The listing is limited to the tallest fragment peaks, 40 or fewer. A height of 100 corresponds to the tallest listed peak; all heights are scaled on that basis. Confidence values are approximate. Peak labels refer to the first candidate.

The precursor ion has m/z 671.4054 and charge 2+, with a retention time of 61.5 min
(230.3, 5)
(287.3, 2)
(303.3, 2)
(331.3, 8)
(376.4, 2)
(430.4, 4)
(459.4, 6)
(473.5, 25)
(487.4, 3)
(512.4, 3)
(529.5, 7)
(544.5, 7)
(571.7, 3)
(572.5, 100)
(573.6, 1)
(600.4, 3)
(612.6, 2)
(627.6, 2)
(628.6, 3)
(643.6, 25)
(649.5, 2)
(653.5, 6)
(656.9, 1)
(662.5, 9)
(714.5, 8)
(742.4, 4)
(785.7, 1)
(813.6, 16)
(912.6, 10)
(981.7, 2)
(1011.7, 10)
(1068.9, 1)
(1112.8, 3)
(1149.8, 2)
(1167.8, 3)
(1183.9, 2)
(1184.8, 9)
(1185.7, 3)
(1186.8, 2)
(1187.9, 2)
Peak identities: [(529.5, "y5"), (628.6, "y6 +V"), (742.4, "y7 +N"), (912.6, "y9 +GL"), (1011.7, "y10 +V"), (331.3, "b1 +[+229.1629]-T"), (430.4, "b2 +V"), (487.4, "b3 +G"), (600.4, "b4 +L"), (714.5, "b5 +N"), (813.6, "b6 +V"), (981.7, "b8 +PA"), (1167.8, "b10 +SV"), (512.4, "y5-NH3"), (1149.8, "b10-H2O"), (303.3, "a1"), (459.4, "a3"), (572.5, "a4"), (662.5, "precursor-H2O++")]
Rank 1: [+229.1629]-TVGLNVPASVR 99%
Modifications: a TMT 6/10/11-plex tag on the N-terminus
Molecular formula: C56[13C]4H105N16[15N]O17
Mass error: -1.2 ppm
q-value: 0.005
Source protein: Cytochrome b-c1 complex subunit Rieske, mitochondrial (Uqcrfs1, Q9CR68)
Location: 67-77
Precursor neutral mass: 1340.796 Da
Specificity: one end was not made by the enzyme
Stretches of unproven order: P7-A8, S9-V10

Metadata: The specimen is from Mus musculus. Conditions of this sample: strain: Diversity Outbred; material: heart; mixed in run: 10 mice of ages 6, 12 and 18 months, both sexes. Proteins were digested with trypsin. MS2 spectra: CID, acquired on Orbitrap Fusion. Fragment masses are of low resolution, good to about 0.5 m/z.